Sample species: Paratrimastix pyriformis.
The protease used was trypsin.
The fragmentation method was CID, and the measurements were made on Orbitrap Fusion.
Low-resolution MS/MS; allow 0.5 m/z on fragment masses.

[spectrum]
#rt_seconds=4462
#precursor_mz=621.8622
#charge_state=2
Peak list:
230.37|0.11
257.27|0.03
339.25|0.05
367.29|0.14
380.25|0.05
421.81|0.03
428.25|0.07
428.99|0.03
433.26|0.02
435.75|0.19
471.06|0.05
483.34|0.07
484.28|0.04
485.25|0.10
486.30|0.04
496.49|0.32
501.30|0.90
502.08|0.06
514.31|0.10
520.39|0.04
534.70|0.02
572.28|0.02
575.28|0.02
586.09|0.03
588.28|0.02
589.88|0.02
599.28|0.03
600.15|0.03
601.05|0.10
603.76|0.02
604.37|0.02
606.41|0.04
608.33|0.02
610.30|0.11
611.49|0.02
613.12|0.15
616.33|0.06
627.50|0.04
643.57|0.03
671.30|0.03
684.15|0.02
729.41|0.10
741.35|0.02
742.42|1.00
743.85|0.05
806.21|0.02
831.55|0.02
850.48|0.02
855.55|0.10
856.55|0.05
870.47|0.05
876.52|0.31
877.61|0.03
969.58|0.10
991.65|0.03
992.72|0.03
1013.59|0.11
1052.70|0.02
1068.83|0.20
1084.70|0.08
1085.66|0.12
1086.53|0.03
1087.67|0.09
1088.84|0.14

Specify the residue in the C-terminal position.
Residue: arginine (R).

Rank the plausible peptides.
[TMT6plex]-HFLDQVVR
ID confidence: 0.99
Other possibilities: none

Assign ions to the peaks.
  501.30 y4
  616.33 y5
  729.41 y6
  876.52 y7
  367.29 b1
  514.31 b2
  627.50 b3
  742.42 b4
  870.47 b5
  435.75 b5++
  969.58 b6
  485.25 b6++
  257.27 y2-NH3
  483.34 y4-H2O
  339.25 a1
  613.12 precursor-H2O++
  877.61 y7 M+1

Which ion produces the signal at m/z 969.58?
The identity of the m/z 969.58 peak is b6: the first 6 residues (HFLDQV), charge 1+.